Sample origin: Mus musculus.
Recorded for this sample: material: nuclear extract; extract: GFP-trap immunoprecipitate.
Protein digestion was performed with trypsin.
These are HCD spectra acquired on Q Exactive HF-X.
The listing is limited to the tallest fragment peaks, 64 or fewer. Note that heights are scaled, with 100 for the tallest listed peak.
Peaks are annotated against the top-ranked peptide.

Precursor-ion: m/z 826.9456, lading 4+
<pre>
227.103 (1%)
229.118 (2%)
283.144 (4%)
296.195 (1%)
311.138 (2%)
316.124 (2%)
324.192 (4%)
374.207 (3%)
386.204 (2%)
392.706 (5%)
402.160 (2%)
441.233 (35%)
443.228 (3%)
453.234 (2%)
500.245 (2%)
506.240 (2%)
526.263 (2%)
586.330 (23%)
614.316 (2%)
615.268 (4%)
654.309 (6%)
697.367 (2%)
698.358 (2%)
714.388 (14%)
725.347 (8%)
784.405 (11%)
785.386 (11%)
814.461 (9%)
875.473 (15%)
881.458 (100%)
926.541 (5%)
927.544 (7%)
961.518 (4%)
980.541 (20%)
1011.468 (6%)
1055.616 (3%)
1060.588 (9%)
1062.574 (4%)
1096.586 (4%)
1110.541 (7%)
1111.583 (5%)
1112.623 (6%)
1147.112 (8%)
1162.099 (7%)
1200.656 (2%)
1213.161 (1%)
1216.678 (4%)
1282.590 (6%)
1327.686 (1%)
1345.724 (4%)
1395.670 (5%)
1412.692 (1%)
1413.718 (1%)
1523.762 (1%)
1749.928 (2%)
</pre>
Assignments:
881.46,y_7
441.23,y_7²⁺
980.54,b_18²⁺
875.47,b_16²⁺
784.41,y_6
785.39,b_7
1060.59,y_18-H2O²⁺
1147.11,b_21-H2O²⁺
1110.54,b_10
1011.47,b_9
1282.59,b_12
1395.67,b_13
392.71,y_6²⁺
615.27,b_5
1096.59,b_20-H2O²⁺
374.21,internal-PLY
1749.93,b_16
500.25,b_4
506.24,b_9²⁺
229.12,internal-EV
227.10,internal-PE
1327.69,y_11-H2O
1523.76,b_14
Best candidate: REVDDLGPEVGDIKIIPLYSTLPPQQQQR
How sure: 0.90
Monoisotopic mass: 3303.7463 Da
Matched intensity: 64%
Backbone bonds with an ion: 12 of 28
Organism: Mus musculus
Precursor neutral mass: 3303.753 Da